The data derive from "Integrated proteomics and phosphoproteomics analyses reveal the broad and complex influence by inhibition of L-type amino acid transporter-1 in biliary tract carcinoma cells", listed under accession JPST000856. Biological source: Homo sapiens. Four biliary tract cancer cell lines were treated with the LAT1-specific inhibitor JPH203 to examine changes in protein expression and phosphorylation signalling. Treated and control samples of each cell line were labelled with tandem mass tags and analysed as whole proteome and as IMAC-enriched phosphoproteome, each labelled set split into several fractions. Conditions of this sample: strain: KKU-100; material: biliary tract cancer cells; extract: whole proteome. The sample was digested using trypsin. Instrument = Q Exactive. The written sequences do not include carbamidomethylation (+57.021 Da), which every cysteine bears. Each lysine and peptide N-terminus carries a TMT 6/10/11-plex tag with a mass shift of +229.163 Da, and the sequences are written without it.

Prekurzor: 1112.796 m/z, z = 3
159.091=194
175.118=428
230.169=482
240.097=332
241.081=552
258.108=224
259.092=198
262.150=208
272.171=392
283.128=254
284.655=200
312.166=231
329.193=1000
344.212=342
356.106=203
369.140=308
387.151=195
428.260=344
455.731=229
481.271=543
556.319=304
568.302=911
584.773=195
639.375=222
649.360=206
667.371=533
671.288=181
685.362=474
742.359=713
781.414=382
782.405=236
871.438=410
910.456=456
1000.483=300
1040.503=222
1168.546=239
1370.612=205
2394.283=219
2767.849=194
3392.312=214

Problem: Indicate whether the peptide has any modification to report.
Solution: Yes, the peptide is modified: phosphorylation on S16.

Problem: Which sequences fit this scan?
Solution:
1. NHSVNEEEQEEQGEGS[Phospho]EDEWEQVGPR | very strong

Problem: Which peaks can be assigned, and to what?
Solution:
329.193 → y3
568.302 → b3
241.081 → internal EE-H2O
481.271 → b2
667.371 → b4
230.169 → cleaved tag
685.362 → y6
910.456 → b6
175.118 → y1
871.438 → y7
272.171 → y2
781.414 → b5
428.260 → y4
344.212 → b1
240.097 → internal EQ-H2O
369.140 → internal EEQ-H2O
556.319 → y5
1000.483 → y8
1168.546 → b8
312.166 → y3-NH3
455.731 → b6 2+
258.108 → internal EQ
639.375 → a4
649.360 → b4-H2O
284.655 → b3 2+
259.092 → internal EE
387.151 → internal EEQ
584.773 → b8 2+
159.091 → Imm-W

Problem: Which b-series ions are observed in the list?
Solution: b1, b2, b3, b4, b5, b6 and b8.